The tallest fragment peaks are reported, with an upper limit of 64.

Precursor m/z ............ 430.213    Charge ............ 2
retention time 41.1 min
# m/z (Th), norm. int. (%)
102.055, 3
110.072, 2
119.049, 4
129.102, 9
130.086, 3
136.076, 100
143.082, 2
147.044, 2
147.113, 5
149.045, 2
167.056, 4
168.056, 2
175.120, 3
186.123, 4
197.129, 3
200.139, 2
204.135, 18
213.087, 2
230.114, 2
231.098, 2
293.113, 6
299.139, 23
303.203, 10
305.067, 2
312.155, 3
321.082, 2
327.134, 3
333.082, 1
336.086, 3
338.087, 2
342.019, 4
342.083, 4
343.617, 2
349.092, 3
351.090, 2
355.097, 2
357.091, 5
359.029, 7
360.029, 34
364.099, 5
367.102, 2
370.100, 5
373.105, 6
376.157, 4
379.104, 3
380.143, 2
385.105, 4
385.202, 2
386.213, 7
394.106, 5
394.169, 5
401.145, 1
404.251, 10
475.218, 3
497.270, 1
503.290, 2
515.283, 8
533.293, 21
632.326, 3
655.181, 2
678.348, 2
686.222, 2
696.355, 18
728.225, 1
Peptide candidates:
* YYETVGK, probability 0.99
Modifications: none
Chemical formula: C40H58N8O13
Calculated mass: 858.4123 Da
Matched intensity: 60%
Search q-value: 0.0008
Neutral mass: 858.411 Da
Labelled peaks:
mz,ion
136.08,immonium Y
299.14,a2
533.29,y5
204.14,y2
696.36,y6
404.25,y4
303.20,y3
129.10,y1-H2O
515.28,y5-H2O
293.11,YE internal
147.11,y1
186.12,y2-H2O
327.13,b2
130.09,y1-NH3
102.06,immonium E
213.09,ET-H2O internal
678.35,y6-H2O
231.10,ET internal

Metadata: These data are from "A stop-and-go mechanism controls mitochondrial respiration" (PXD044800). Sample organism: Saccharomyces cerevisiae. Conditions of this sample: material: mitochondria. Proteins were proteolysed with trypsin. The peptides were measured on Orbitrap Exploris 480.